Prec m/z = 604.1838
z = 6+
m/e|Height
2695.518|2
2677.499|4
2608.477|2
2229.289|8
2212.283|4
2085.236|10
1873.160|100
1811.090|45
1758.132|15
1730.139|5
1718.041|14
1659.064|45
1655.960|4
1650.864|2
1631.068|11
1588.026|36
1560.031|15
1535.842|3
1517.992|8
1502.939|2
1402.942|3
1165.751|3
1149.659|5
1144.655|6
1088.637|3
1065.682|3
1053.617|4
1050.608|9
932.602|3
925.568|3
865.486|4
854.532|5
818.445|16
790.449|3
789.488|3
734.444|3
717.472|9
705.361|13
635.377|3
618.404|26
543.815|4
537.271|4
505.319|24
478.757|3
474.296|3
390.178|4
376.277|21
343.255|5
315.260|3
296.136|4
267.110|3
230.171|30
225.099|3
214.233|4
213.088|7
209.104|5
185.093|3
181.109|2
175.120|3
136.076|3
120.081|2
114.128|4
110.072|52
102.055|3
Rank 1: (tmt)-MK(tmt)LTLK(tmt)GGAAVDPDSGLEHSAHVLEK(tmt)
Confidence: confident, 99%
Modifications: a TMT 6/10/11-plex tag on the N-terminus, a TMT 6/10/11-plex tag on K2, a TMT 6/10/11-plex tag on K6 and a TMT 6/10/11-plex tag on K26; Molecular formula: C149[13C]16H275N37[15N]4O46S; Share of listed intensity explained: 72%; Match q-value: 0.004; Protein: Poly [ADP-ribose] polymerase 1 (PARP1, P09874); Location: 523-548; Organism: Homo sapiens
Peak annotations: E immonium (102.055) | H immonium (110.072) | internal-AH-CO (181.109) | internal-DP-CO (185.093) | internal-AH (209.104) | internal-DP (213.088) | internal-HS (225.099) | tag ion (230.171) | internal-EH (267.110) | internal-HSA (296.136) | y1+ (376.277) | y2+ (505.319) | y3+ (618.404) | y4+ (717.472) | y5+ (854.532) | y6+ (925.568) | b4+ (932.602) | y8+ (1149.659) | b6+ (1402.942) | y12+ (1535.842) | a9+ (1560.031) | b9+ (1588.026) | a10+ (1631.068) | y13+ (1650.864) | b10+ (1659.064) | a11+ (1730.139) | b11+ (1758.132) | b12+ (1873.160) | b14+ (2085.236) | b16-NH3+ (2212.283) | b16+ (2229.289) | b19+ (2608.477) | b20-H2O+ (2677.499) | b20+ (2695.518)

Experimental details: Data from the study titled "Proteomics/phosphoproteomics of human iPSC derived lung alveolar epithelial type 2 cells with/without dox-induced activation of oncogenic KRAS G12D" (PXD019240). Biological source: Homo sapiens. Experimental condition: strain: iPSC line with NKX2-1 GFP and SFTPC tdTomato reporters; material: iPSC-derived alveolar epithelial type 2 cells; genotype: doxycycline-inducible KRAS G12D in AAVS1; extract: whole proteome; tmt mix: doxycycline vs vehicle. Peptides were produced with trypsin as the protease. Instrument = Q Exactive HF-X. Multiply charged fragments may be listed at their singly charged m/z, since the data were charge-deconvoluted.